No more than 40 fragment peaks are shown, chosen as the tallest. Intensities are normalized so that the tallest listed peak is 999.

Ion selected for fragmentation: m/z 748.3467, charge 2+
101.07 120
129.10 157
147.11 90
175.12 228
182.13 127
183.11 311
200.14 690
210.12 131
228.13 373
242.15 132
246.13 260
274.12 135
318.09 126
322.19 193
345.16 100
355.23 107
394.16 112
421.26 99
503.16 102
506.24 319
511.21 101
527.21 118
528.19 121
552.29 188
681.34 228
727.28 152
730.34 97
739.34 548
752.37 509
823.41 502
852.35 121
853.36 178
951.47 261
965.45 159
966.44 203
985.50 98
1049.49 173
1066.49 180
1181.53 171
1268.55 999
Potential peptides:
1. QVSDDQAAEMVFR	99%
Calculated mass: 1494.6773 Da
Precursor mass error: +1.0 ppm
Share of listed intensity explained: 66%
Bond coverage: 11 of 12
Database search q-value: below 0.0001
Order not shown by the fragments: Q1-V2
Interpreted peaks:
101.07 120 a1
129.10 157 none
147.11 90 none
175.12 228 y1
182.13 127 none
183.11 311 none
200.14 690 a2
210.12 131 b2-H2O
228.13 373 b2
242.15 132 none
246.13 260 none
274.12 135 none
318.09 126 SDD internal
322.19 193 y2
345.16 100 none
355.23 107 none
394.16 112 none
421.26 99 y3
503.16 102 none
506.24 319 none
511.21 101 none
527.21 118 b5-H2O
528.19 121 b5-NH3
552.29 188 y4
681.34 228 y5
727.28 152 b7-NH3
730.34 97 none
739.34 548 precursor-H2O²⁺
752.37 509 y6
823.41 502 y7
852.35 121 none
853.36 178 none
951.47 261 y8
965.45 159 none
966.44 203 none
985.50 98 none
1049.49 173 none
1066.49 180 y9
1181.53 171 y10
1268.55 999 y11

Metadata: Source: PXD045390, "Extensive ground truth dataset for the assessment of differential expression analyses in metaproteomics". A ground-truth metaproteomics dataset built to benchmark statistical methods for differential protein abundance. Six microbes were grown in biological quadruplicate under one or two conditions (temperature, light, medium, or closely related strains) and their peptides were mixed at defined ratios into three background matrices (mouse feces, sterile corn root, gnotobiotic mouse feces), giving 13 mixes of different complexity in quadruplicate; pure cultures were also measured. Protease: trypsin. Spectra from Orbitrap Exploris 480, fragmentation method HCD.